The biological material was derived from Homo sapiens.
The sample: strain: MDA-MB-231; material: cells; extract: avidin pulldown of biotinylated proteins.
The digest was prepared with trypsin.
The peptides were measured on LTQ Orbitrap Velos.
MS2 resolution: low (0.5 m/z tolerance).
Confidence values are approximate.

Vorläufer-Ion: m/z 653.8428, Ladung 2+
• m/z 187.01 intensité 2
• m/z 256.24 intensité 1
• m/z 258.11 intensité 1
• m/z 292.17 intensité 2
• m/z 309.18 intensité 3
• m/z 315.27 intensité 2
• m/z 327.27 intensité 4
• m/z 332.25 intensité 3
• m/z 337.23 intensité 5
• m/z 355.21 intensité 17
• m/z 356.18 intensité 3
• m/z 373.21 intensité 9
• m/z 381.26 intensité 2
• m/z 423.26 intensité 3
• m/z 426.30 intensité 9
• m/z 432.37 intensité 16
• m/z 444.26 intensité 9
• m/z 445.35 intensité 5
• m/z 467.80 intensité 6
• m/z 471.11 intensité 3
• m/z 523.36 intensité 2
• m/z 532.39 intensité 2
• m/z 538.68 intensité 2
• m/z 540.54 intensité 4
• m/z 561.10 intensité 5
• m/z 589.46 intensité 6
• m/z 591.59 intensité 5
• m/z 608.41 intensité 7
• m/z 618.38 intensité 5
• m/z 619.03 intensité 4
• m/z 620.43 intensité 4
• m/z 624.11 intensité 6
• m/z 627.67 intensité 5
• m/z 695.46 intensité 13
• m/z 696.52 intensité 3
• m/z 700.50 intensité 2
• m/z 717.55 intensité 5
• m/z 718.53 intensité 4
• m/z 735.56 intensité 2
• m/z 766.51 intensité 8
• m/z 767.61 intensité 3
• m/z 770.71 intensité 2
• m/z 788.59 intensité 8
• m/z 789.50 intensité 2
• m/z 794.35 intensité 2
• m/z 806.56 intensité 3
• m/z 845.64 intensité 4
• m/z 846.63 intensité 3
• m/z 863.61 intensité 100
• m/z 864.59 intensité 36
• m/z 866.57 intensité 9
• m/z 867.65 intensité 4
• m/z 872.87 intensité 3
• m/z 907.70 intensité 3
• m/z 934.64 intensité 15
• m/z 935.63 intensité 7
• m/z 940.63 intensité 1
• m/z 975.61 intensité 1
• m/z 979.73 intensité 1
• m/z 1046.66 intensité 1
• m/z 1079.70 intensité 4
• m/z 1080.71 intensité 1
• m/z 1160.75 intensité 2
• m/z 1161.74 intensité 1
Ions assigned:
332.25  y2 +K[Carbamidomethyl]K
445.35  y3 +L
608.41  y4 +Y
695.46  y5 +S
766.51  y6 +A
863.61  y7 +P
432.37  y7++
934.64  y8 +A
467.80  y8++
589.46  y10++ +GW
187.01  b2 +EG
373.21  b3 +W
444.26  b4 +A
975.61  b9
845.64  y7-H2O
355.21  b3-H2O
426.30  b4-H2O
696.52  y5 isotope
767.61  y6 isotope
846.63  y7-H2O isotope
864.59  y7 isotope
935.63  y8 isotope
Likeliest peptide: EGWAPASYLK[Carbamidomethyl]K, probability 75%; or something unlisted, probability 25%
Neutral mass: 1305.671 Da